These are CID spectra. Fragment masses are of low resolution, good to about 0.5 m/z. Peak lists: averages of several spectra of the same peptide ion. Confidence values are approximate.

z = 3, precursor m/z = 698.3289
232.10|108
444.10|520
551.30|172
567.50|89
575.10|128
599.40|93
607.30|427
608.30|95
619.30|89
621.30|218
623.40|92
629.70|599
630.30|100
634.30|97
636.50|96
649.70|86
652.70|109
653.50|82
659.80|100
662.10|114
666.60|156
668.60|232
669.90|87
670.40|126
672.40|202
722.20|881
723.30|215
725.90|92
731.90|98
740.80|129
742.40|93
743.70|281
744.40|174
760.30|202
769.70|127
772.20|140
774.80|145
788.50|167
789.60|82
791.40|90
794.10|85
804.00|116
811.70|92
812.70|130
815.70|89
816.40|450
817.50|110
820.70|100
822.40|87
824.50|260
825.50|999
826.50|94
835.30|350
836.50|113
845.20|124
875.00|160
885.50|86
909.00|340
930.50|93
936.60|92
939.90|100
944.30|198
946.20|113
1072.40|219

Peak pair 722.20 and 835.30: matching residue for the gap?
Gap 113.10: leucine or isoleucine (L/I), residue mass 113.08.

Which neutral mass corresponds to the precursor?
It is 2091.965 Da, since (m/z − 1.00728) × 3 gives that value.

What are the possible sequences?
#1 HNVSLTYEQWLDYPDGR | 99%

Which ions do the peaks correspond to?
b13^2 at 825.50 | y6 at 722.20 | b10^2 at 629.70 | y4 at 444.10 | b13-H2O^2 at 816.40 | y5 at 607.30 | y7 at 835.30 | b12^2 at 743.70 | b9 at 1072.40 | y6 M+1 at 723.30 | b8 at 944.30 | b5 at 551.30 | y9^2 at 575.10 | y2 at 232.10 | y5 M+1 at 608.30

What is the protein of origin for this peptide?
Aerobic respiration control sensor protein ArcB (arcB, P0AEC3), residues 222 to 238.

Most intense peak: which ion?
The peak at m/z 825.50 belongs to b13^2, i.e. the first 13 residues (HNVSLTYEQWLDY), charge 2+.